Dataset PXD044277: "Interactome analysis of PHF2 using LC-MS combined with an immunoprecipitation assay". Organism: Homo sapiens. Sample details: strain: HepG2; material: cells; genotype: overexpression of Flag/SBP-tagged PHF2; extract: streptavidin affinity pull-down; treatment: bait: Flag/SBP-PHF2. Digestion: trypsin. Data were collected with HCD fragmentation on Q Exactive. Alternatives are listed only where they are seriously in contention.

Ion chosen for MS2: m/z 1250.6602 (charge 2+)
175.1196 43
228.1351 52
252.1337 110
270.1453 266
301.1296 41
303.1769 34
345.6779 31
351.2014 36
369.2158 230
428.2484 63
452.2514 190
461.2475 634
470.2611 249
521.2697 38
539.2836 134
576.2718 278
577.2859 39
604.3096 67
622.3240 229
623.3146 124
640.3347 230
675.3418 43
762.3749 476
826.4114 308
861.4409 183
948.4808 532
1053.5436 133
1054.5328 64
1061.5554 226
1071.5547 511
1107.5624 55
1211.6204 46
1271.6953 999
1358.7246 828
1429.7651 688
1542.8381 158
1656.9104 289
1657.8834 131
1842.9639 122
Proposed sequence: [Acetyl]-LNVTSTWNLASPLLSVSVDGTQR
Assignment confidence: moderate
Peak annotations:
175.1196 43 y1
228.1351 52 int. NL
252.1337 110 b2-H2O
270.1453 266 b2
301.1296 41 int. WN
303.1769 34 y2
345.6779 31 unknown
351.2014 36 b3-H2O
369.2158 230 b3
428.2484 63 unknown
452.2514 190 b4-H2O
461.2475 634 y4
470.2611 249 b4
521.2697 38 unknown
539.2836 134 b5-H2O
576.2718 278 y5
577.2859 39 unknown
604.3096 67 unknown
622.3240 229 unknown
623.3146 124 unknown
640.3347 230 b6-H2O
675.3418 43 y6
762.3749 476 y7
826.4114 308 b7-H2O
861.4409 183 y8
948.4808 532 y9
1053.5436 133 b9-H2O
1054.5328 64 b9-NH3
1061.5554 226 y10
1071.5547 511 b9
1107.5624 55 y21-NH3 2+
1211.6204 46 b11-H2O
1271.6953 999 y12
1358.7246 828 y13
1429.7651 688 y14
1542.8381 158 y15
1656.9104 289 y16
1657.8834 131 unknown
1842.9639 122 y17